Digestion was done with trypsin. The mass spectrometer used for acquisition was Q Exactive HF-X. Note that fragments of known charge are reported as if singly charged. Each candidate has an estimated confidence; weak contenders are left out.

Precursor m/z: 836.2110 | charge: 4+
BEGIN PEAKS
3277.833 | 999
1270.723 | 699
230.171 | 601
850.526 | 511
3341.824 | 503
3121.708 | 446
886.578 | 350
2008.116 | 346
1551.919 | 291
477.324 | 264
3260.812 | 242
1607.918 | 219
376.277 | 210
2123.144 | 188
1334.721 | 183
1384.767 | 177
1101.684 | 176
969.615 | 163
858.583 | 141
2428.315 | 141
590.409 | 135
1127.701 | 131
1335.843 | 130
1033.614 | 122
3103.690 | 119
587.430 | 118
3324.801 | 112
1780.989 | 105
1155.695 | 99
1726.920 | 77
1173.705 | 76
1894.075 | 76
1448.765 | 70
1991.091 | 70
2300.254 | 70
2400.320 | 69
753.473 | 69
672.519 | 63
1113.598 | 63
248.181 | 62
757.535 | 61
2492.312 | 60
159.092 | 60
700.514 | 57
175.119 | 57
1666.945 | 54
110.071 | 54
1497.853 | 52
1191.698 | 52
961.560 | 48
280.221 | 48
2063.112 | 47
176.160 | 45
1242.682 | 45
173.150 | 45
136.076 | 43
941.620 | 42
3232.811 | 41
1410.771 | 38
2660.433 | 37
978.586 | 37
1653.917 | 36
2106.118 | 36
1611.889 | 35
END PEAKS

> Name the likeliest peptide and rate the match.
  [TMT6plex]-K[TMT6plex]LGEM[Oxidation]WN[Deamidated]NLNDSEK[TMT6plex]QPYITK[TMT6plex] (95%)

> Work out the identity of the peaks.
| m/z | ion |
|---|---|
| 376.277 | y1 |
| 477.324 | y2 |
| 590.409 | y3 |
| 753.473 | y4 |
| 850.526 | y5 |
| 978.586 | y6 |
| 1335.843 | y7 |
| 1551.919 | y9 |
| 1666.945 | y10 |
| 1780.989 | y11 |
| 1894.075 | y12 |
| 2008.116 | y13 |
| 2123.144 | y14 |
| 587.430 | b1 |
| 700.514 | b2 |
| 757.535 | b3 |
| 886.578 | b4 |
| 1033.614 | b5 |
| 1334.721 | b7 |
| 1448.765 | b8 |
| 2492.312 | b15 |
| 961.560 | y6-NH3 |
| 1991.091 | y13-NH3 |
| 2106.118 | y14-NH3 |
| 969.615 | b5-CH4SO |
| 1155.695 | b6-CH4SO |
| 1270.723 | b7-CH4SO |
| 1384.767 | b8-CH4SO |
| 1497.853 | b9-CH4SO |
| 1611.889 | b10-CH4SO |
| 1726.920 | b11-CH4SO |
| 2300.254 | b14-CH4SO |
| 2428.315 | b15-CH4SO |
| 672.519 | a2 |
| 858.583 | a4 |
| 3341.824 | parent |
| 136.076 | immonium Y |
| 159.092 | immonium W |
| 230.171 | tag ion |

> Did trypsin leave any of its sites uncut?
2 in total, after K1 and K14.